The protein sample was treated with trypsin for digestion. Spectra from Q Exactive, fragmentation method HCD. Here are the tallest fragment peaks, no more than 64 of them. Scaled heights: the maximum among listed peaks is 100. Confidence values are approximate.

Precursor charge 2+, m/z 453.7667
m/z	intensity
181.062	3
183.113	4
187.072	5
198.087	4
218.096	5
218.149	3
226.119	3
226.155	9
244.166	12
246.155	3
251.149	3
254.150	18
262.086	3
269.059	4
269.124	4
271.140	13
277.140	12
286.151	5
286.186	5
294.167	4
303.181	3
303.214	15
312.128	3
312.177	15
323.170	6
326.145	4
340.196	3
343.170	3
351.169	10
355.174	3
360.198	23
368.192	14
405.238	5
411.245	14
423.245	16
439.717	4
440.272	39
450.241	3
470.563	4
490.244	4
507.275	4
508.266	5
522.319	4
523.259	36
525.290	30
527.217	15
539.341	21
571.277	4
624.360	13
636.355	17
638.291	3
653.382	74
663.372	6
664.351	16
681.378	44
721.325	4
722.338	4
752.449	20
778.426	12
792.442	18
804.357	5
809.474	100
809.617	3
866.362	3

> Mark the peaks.
226.16 = a3, 254.15 = b3, 271.14 = internal GVN, 286.19 = y2-NH3, 294.17 = internal HR, 303.21 = y2, 340.20 = a4, 351.17 = b4-NH3, 368.19 = b4, 405.24 = y7++, 423.25 = y3-NH3, 440.27 = y3, 507.28 = internal NVHR, 522.32 = y4-NH3, 539.34 = y4, 636.36 = y5-NH3, 653.38 = y5, 752.45 = y6, 792.44 = y7-NH3, 809.47 = y7

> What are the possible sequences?
PGVNVHRK (99%)

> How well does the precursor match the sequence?
Taking 453.7670 as the calculated m/z, the error equals -0.8 ppm.

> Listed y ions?
y2, y3, y4, y5, y6 and y7.